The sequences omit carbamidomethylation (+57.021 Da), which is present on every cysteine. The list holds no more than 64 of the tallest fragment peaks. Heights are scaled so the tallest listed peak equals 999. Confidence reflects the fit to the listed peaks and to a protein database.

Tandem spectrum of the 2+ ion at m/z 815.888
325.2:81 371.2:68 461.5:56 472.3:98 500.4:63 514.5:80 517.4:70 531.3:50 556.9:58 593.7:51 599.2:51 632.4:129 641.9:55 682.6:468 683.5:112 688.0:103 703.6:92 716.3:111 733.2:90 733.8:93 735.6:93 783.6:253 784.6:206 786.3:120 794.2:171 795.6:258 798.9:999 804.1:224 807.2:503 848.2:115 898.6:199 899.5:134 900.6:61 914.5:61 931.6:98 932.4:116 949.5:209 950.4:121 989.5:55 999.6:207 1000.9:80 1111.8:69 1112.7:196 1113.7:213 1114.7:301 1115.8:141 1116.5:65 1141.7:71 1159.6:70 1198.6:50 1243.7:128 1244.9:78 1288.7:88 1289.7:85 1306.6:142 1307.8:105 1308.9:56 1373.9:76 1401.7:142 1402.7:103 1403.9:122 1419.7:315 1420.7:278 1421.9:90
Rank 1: GSNEEDTDTPLFIGK(+8), probability 99%
Mods: a heavy SILAC label on K15; Calculated mass: 1629.7613 Da; Share of listed intensity explained: 54%; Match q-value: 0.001; Measured neutral mass: 1629.761 Da; Order not fixed by the main ion series: G1-E4, P10-L11, G14-K15
Peak annotations:
ion	m/z
y3	325.2
b4-NH3	371.2
y4	472.3
b5	517.4
b6	632.4
y6	682.6
y6+i	683.5
b7-NH3	716.3
b7	733.2
y7	783.6
p-H2O^2	807.2
b8	848.2
y8	898.6
y8+i	899.5
b9-NH3	932.4
b9	949.5
b9+i	950.4
y9	999.6
y10	1114.7
y10+i	1115.8
b11	1159.6
y11	1243.7
y11+i	1244.9
b12-H2O	1288.7
b12-H2O+i	1289.7
b12	1306.6
b12+i	1307.8
b13-H2O	1401.7
b13	1419.7
b13+i	1420.7

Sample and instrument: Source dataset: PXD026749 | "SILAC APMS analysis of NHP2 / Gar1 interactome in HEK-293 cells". This sample is of Homo sapiens origin. Sample details: strain: HEK293 Flp-In T-REx; material: GFP-Trap immunoprecipitate from whole-cell extract; treatment: doxycycline induction of GFP-tagged bait; time: 3 h induction; extract: SDS-PAGE gel slices, in-gel trypsin digest; mixed silac conditions: parental control cells (light), GFP-NHP2 (medium), GFP-GAR1 (heavy). Digestion was done with trypsin. Spectra were acquired on LTQ Orbitrap Elite. MS2 resolution: low (0.5 m/z tolerance).